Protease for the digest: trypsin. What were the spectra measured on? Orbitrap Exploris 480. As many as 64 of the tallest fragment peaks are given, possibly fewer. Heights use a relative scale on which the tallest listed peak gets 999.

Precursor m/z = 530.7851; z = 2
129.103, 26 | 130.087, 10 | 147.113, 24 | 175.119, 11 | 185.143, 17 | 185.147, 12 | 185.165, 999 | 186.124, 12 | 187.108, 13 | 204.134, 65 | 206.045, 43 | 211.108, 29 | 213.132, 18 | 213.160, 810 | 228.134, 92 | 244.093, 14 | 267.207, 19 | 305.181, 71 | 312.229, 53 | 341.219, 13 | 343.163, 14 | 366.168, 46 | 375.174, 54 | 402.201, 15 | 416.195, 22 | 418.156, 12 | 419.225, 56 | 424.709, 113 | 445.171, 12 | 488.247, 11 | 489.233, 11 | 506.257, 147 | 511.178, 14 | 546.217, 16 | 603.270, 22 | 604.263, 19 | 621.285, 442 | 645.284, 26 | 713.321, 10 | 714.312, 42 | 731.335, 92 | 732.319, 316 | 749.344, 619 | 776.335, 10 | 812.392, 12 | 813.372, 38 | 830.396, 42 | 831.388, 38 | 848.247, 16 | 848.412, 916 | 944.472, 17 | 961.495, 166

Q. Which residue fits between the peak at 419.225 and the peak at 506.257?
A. The match is serine (S): gap 87.032, residue mass 87.032.

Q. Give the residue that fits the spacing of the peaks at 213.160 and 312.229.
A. The separation is 99.069, consistent with valine (V) at residue mass 99.068.

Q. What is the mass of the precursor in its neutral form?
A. Multiplying (m/z − 1.00728) by 2 gives a neutral mass of 1059.556 Da.

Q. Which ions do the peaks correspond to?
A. 129.103 (y1-H2O+); 130.087 (y1-NH3+); 147.113 (y1+); 185.165 (a2+); 186.124 (y2-H2O+); 187.108 (y2-NH3+); 204.134 (y2+); 213.160 (b2+); 228.134 (int. VQ); 244.093 (int. QD); 305.181 (y3+); 312.229 (b3+); 341.219 (int. LVQ); 343.163 (int. VQD); 366.168 (y7-H2O++); 375.174 (y7++); 402.201 (y4-NH3+); 416.195 (y8-NH3++); 418.156 (int. DSNT); 419.225 (y4+); 424.709 (y8++); 445.171 (int. QDSN); 488.247 (y5-H2O+); 489.233 (y5-NH3+); 506.257 (y5+); 603.270 (y6-H2O+); 604.263 (y6-NH3+); 621.285 (y6+); 731.335 (y7-H2O+); 732.319 (y7-NH3+); 749.344 (y7+); 830.396 (y8-H2O+); 831.388 (y8-NH3+); 848.412 (y8+); 944.472 (y9-NH3+); 961.495 (y9+)

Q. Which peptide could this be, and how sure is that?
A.
#1 VLVQDSNTGK, probability 0.99

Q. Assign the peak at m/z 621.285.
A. m/z 621.285 is assigned as y6+, that is, the last 6 residues (DSNTGK), charge 1+.